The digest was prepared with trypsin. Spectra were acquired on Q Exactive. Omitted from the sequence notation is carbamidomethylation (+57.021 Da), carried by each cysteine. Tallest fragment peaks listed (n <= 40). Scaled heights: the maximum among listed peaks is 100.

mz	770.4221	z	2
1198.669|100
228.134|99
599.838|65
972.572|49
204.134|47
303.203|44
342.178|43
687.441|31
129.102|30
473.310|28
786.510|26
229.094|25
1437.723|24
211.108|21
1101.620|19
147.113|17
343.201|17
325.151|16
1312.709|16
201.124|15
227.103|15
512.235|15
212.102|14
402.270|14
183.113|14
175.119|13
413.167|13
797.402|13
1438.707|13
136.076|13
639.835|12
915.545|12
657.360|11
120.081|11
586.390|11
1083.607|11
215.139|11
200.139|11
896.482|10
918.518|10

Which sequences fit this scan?
- INNPEGEVTIAVVGK [0.99]

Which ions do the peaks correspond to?
129.102,y1-H2O
147.113,y1
183.113,VT-H2O internal
200.139,a2
201.124,VT internal
204.134,y2
211.108,b2-NH3
212.102,NP internal
215.139,TI internal
227.103,PE internal
228.134,b2
229.094,NN internal
303.203,y3
325.151,b3-NH3
342.178,b3
402.270,y4
413.167,PEGE internal
473.310,y5
512.235,PEGEV internal
586.390,y6
599.838,y12++
687.441,y7
786.510,y8
915.545,y9
972.572,y10
1083.607,y11-H2O
1101.620,y11
1198.669,y12
1312.709,y13

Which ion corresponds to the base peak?
The signal at m/z 1198.669 is annotated y12: the last 12 residues (PEGEVTIAVVGK), charge 1+.

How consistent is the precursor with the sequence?
m/z calculated: 770.4225. Resulting error: -0.5 ppm.